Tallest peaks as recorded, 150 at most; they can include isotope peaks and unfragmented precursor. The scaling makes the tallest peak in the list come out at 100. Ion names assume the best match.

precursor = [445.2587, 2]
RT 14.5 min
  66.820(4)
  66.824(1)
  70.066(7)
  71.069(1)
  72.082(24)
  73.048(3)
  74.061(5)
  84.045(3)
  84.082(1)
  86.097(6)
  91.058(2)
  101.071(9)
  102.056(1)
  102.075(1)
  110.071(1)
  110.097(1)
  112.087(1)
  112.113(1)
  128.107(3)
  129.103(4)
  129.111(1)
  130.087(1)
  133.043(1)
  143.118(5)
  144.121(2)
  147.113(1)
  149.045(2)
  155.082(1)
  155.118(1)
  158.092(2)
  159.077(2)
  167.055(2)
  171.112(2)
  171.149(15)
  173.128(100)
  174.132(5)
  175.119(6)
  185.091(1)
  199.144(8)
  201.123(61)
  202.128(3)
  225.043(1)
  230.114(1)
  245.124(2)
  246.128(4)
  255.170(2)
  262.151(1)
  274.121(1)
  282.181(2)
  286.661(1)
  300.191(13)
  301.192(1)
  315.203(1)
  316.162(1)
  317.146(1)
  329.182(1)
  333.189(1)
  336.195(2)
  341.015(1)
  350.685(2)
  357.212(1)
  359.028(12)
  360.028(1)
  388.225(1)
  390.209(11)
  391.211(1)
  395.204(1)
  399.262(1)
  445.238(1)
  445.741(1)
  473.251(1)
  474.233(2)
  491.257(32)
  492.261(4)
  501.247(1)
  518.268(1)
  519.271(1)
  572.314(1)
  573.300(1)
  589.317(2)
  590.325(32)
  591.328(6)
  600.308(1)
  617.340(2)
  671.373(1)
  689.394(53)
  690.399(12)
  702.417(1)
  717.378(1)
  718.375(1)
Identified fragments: 72.082: imm. V; 74.061: a1; 112.087: imm. R-NH3; 158.092: y1-NH3; 159.077: TG internal; 171.149: VV-CO internal; 173.128: a2; 174.132: a2 isotope; 175.119: y1; 199.144: VV internal; 201.123: b2; 202.128: b2 isotope; 230.114: TGA internal; 245.124: y2-NH3; 262.151: y2; 282.181: b3-H2O; 286.661: y6-H2O++; 300.191: b3; 301.192: b3 isotope; 316.162: y3-NH3; 317.146: TGAS internal; 329.182: VTGA internal; 333.189: y3; 336.195: y7-H2O++; 357.212: VVTG internal; 390.209: y4; 391.211: y4 isotope; 399.262: b4; 473.251: y5-H2O; 474.233: y5-NH3; 491.257: y5; 492.261: y5 isotope; 572.314: y6-H2O; 573.300: y6-NH3; 590.325: y6; 591.328: y6 isotope; 689.394: y7; 690.399: y7 isotope
Putative IDs:
1. TVVVTGASR (near certain)
Modifications: none
Molecular formula: C37H68N12O13
Calculated mass: 888.5029 Da
Explained intensity: 81%
Backbone bonds with an ion: 7 of 8
Measured neutral mass: 888.503 Da
Order taken from the database: T1-V2

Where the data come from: The sample was prepared from Myxococcus xanthus DK 1622. Conditions of this sample: strain: DK1622 derivative. Proteins were proteolysed with trypsin. Measurements were performed with Q Exactive as the instrument.